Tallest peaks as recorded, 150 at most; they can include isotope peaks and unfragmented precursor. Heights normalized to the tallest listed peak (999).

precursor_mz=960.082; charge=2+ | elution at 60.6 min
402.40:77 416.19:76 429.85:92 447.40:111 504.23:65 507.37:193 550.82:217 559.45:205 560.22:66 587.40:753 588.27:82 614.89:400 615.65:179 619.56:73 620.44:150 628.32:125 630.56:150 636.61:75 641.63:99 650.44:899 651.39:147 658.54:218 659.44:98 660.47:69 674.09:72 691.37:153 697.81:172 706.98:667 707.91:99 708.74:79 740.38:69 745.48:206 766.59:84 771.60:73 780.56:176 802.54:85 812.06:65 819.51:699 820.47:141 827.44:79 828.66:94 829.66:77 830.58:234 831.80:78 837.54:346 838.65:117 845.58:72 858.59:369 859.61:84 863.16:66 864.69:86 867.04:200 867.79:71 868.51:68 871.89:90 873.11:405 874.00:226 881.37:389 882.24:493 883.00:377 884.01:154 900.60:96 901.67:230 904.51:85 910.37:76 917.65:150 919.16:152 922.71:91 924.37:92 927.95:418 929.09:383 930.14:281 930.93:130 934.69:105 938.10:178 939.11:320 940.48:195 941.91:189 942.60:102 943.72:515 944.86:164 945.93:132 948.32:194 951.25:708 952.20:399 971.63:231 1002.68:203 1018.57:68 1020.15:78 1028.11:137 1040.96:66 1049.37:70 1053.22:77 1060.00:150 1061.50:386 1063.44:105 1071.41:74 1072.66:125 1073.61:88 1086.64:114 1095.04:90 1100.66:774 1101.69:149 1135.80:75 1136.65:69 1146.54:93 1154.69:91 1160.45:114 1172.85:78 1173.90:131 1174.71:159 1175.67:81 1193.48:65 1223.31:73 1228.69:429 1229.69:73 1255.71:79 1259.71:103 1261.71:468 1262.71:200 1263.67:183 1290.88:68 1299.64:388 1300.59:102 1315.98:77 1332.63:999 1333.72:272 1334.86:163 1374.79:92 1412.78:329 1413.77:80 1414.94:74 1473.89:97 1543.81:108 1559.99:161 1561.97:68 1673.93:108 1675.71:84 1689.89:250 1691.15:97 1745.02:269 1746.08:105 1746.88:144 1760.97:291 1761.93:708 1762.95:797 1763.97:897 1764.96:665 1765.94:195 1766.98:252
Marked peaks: 507.37 y4; 559.45 a1; 587.40 b1; 588.27 b1 iso1; 614.89 b7²⁺; 620.44 y5; 650.44 b8²⁺; 658.54 b2; 659.44 b2 iso1; 691.37 y6; 706.98 b9²⁺; 745.48 b3; 819.51 y7; 820.47 y7 iso1; 830.58 a4; 837.54 b11²⁺; 858.59 b4; 859.61 b4 iso1; 873.11 b12²⁺; 948.32 y8; 951.25 p-H2O²⁺; 971.63 b5; 1061.50 y9; 1100.66 b6; 1101.69 b6 iso1; 1174.71 y10; 1175.67 y10 iso1; 1228.69 b7; 1229.69 b7 iso1; 1261.71 y11; 1262.71 y11 iso1; 1299.64 b8; 1300.59 b8 iso1; 1332.63 y12; 1333.72 y12 iso1; 1412.78 b9; 1413.77 b9 iso1; 1559.99 b10; 1673.93 b11; 1745.02 b12; 1746.08 b12 iso1
Proposed sequence: [TMT6plex]-K[TMT6plex]ASLLEQALFNAR
ID confidence: 99%
Modifications: a TMT 6/10/11-plex tag on the N-terminus and a TMT 6/10/11-plex tag on K1
Chemical formula: C81[13C]8H149N21[15N]2O23
Calculated monoisotopic mass: 1918.1406 Da
Matched intensity: 43%
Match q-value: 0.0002
Protein: Microtubule-actin cross-linking factor 1, isoforms 6/7 (Macf1, Q69ZZ9)
Measured neutral mass: 1918.149 Da
Residues the ladder does not order: none

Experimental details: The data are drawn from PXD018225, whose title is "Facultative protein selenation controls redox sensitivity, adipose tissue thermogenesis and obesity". The sample under study is from Mus musculus. Digestion was done with trypsin. The fragmentation method was CID, and the measurements were made on LTQ Orbitrap Velos. Low-resolution MS/MS; allow 0.5 m/z on fragment masses.